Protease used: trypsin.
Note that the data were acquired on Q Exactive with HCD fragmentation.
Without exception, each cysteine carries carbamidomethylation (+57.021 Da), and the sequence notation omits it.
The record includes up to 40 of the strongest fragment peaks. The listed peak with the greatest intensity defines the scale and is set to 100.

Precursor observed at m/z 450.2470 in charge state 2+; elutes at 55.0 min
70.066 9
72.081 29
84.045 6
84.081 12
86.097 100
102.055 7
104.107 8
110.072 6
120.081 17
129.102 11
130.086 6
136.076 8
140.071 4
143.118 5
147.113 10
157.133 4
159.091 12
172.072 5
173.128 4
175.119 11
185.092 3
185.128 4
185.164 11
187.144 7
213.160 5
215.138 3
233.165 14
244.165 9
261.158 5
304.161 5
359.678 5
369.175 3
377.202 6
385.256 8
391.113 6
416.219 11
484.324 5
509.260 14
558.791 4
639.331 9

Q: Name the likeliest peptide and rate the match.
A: IFYVTEK
ID confidence: 90%
Close rivals: none

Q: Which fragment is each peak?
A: 72.081 = V immonium | 84.045 = E-H2O immonium | 84.081 = K-NH3 immonium | 86.097 = L/I immonium | 102.055 = E immonium | 120.081 = F immonium | 129.102 = y1-H2O | 130.086 = y1-NH3 | 136.076 = Y immonium | 147.113 = y1 | 233.165 = a2 | 261.158 = b2 | 377.202 = y3 | 639.331 = y5

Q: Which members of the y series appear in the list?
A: y1, y3 and y5.